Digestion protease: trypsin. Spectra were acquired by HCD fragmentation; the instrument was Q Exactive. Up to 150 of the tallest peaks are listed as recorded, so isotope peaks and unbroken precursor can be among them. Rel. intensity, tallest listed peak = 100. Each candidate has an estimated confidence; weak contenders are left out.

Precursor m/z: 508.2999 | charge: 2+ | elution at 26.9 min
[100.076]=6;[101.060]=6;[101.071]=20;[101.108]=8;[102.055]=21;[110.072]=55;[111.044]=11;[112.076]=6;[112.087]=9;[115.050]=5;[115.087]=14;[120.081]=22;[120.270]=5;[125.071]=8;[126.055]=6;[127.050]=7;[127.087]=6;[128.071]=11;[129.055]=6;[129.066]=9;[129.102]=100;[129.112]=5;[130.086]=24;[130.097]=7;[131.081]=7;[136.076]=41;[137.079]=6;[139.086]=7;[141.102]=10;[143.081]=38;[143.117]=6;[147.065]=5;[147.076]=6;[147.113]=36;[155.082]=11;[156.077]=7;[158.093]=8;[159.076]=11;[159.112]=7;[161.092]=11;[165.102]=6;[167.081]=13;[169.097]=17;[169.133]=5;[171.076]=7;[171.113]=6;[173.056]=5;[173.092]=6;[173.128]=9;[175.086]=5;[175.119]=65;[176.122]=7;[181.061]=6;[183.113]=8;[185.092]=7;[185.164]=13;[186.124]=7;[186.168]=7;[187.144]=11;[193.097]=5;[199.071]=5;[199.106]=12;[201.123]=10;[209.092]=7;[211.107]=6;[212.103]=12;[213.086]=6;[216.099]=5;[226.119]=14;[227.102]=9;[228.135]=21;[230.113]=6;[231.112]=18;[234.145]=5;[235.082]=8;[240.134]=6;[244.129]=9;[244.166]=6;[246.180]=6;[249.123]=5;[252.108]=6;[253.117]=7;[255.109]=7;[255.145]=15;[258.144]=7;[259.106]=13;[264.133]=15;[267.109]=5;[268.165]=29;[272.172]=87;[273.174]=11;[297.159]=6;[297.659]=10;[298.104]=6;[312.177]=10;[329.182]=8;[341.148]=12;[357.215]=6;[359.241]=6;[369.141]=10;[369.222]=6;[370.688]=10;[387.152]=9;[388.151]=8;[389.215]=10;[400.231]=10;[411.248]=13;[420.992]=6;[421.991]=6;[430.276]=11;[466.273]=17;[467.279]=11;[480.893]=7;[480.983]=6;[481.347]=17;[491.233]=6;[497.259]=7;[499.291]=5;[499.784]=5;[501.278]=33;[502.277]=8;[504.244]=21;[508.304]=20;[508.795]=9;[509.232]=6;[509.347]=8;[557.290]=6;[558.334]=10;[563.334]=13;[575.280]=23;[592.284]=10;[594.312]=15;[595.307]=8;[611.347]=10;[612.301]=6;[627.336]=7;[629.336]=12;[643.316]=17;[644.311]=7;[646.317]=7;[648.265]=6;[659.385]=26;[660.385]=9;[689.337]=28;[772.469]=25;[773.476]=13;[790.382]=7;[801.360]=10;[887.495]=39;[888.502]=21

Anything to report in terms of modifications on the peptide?
Modifications to report: none.

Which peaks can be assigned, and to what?
175.119 (y_1), 359.241 (y_3), 430.276 (y_4), 558.334 (y_5), 659.385 (y_6), 772.469 (y_7), 887.495 (y_8), 244.129 (b_2), 357.215 (b_3), 329.182 (b_6++), 158.093 (y_1-NH3), 226.119 (b_2-H2O), 227.102 (b_2-NH3), 101.108 (a_1), 499.291 (precursor-H2O++), 499.784 (precursor-NH3++), 101.071 (immonium Q), 112.087 (immonium R-NH3), 129.112 (immonium R), 176.122 (y_1 13C), 660.385 (y_6 13C), 773.476 (y_7 13C), 888.502 (y_8 13C)

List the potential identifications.
KDLTQAALR
P(correct): 99%
Also possible: nothing close

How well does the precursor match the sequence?
The calculated m/z equals 508.2984; accordingly, the error equals +3.0 ppm.